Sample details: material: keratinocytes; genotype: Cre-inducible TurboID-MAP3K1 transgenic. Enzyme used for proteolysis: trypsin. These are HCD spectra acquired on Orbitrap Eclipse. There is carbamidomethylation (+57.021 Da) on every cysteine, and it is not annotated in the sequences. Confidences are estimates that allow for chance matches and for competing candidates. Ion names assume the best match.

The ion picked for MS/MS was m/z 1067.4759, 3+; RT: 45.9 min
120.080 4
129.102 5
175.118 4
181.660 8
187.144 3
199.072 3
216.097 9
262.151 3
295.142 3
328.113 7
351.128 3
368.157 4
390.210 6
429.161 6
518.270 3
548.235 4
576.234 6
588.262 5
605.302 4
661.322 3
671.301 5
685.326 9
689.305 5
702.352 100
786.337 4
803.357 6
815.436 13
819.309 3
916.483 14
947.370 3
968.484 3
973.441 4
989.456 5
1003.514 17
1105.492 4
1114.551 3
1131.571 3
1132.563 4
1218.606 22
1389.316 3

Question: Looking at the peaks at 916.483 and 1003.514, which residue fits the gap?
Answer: A residue mass of 87.032, that of serine (S), matches the observed gap of 87.031.

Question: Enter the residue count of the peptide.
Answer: The peptide has 29 residues.

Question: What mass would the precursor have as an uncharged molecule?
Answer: (m/z − 1.00728) × 3 = 3199.406 Da.

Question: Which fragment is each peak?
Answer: y1 (175.118) | y2 (262.151) | y3 (390.210) | y4 (518.270) | y5 (605.302) | y6 (702.352) | y7 (815.436) | y8 (916.483) | y9 (1003.514) | y10 (1131.571) | y11 (1218.606) | b4 (429.161) | b5 (576.234) | b6 (689.305) | b7 (803.357) | b9 (989.456) | y6-NH3 (685.326) | y10-NH3 (1114.551) | b6-H2O (671.301) | b7-NH3 (786.337) | a5 (548.235) | a6 (661.322) | internal-SQ (216.097) | internal-PDD (328.113) | internal-PDDFL (588.262) | imm(F) (120.080)

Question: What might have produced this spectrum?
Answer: TPDDFLNSVDEM[Oxidation]DTGDTISQSTLPSQQSR, confident

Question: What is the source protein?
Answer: Transcriptional coactivator YAP1 (Yap1, P46938), residues 397 to 425.

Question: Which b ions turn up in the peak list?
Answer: b4, b5, b6, b7 and b9.

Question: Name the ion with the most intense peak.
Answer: m/z 702.352 is identified as y6, representing the last 6 residues (PSQQSR), charge 1+.

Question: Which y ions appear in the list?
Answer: y1, y2, y3, y4, y5, y6, y7, y8, y9, y10 and y11.